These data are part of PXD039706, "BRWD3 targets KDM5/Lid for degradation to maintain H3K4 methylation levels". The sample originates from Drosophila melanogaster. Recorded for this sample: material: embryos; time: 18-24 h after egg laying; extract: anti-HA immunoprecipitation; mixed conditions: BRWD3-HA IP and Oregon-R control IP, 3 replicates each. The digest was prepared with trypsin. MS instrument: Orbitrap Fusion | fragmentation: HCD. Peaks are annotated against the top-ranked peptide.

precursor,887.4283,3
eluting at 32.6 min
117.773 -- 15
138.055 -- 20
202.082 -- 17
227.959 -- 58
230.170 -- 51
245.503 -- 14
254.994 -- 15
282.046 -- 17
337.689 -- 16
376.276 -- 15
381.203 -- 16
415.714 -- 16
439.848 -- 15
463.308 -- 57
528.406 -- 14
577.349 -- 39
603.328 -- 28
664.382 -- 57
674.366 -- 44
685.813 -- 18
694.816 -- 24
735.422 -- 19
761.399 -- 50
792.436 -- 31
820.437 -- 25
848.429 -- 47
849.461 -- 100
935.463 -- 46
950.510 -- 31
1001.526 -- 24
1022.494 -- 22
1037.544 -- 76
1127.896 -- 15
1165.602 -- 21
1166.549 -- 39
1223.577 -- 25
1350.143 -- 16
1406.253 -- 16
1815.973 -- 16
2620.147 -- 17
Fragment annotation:
y1 +K(+229.16) 376.28
y2 +S 463.31
y3 +N 577.35
y4 +S 664.38
y5 +A 735.42
y6 +G 792.44
y7 +G 849.46
y8 +T 950.51
y9 +S 1037.54
y11 +GA 1165.60
b5 603.33
b6 +A 674.37
b7 +S 761.40
b8 +S 848.43
b9 +S 935.46
b10 +S 1022.49
b12 +GS 1166.55
b13 +G 1223.58
a8 820.44
int SN 202.08
intact tag 230.17
Best match: (+229.16)-ATGGSASSSSGSGSGGAGASTGGASNSK(+229.16)
Confidence: 0.99
Lower-ranked matches: none close
Modified residues: a TMT 6/10/11-plex tag on the N-terminus and a TMT 6/10/11-plex tag on K28; Chemical formula: C97[13C]8H176N32[15N]2O46; Precursor mass error: -2.1 ppm; Cleavages seen: 18 of 27; Organism: Drosophila melanogaster; Precursor neutral mass: 2659.263 Da